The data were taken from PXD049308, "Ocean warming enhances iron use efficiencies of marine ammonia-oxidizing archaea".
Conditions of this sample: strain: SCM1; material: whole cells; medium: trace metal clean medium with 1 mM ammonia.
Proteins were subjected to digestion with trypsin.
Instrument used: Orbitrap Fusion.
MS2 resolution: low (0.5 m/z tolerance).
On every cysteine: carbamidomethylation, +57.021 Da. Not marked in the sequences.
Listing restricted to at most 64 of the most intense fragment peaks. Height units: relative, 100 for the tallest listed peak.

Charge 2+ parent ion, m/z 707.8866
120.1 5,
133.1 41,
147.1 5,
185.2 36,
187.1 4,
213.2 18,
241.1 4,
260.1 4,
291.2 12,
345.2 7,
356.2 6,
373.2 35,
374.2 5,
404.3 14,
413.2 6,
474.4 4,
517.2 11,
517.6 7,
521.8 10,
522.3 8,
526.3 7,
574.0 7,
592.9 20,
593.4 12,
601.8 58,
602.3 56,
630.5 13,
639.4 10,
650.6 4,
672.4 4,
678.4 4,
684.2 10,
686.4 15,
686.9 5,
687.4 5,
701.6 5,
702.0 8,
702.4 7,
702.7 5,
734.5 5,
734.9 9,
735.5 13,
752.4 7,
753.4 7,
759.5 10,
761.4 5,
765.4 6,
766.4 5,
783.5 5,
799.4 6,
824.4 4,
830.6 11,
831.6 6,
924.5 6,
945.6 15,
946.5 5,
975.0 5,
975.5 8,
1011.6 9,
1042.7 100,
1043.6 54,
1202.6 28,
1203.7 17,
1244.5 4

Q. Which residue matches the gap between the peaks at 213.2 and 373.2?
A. Measured gap 160.0 versus residue mass 160.0: a match to cysteine (C) with carbamidomethylation.

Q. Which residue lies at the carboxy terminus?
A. K = lysine.

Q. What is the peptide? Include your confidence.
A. LVCPDAEIILGSK
ID confidence: 0.99
Other contenders: none in contention

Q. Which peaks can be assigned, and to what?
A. 147.1 -> y(1) | 185.2 -> a(2) | 213.2 -> b(2) | 291.2 -> y(3) | 345.2 -> a(3) | 356.2 -> b(3)-NH3 | 373.2 -> b(3) | 374.2 -> b(3) isotope | 404.3 -> y(4) | 517.2 -> y(5) | 521.8 -> y(10)++ | 592.9 -> y(11)-H2O++ | 601.8 -> y(11)++ | 630.5 -> y(6) | 759.5 -> y(7) | 830.6 -> y(8) | 831.6 -> y(8) isotope | 945.6 -> y(9) | 946.5 -> y(9) isotope | 1011.6 -> b(9) | 1042.7 -> y(10) | 1043.6 -> y(10) isotope | 1202.6 -> y(11) | 1203.7 -> y(11) isotope

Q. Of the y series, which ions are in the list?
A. y1, y3, y4, y5, y6, y7, y8, y9, y10 and y11.

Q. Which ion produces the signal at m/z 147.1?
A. m/z 147.1, ion y(1), the last residue (K), charge 1+.

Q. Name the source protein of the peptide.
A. Tyrosine--tRNA ligase (Nmar_1751, A9A2X0), residues 103 to 115.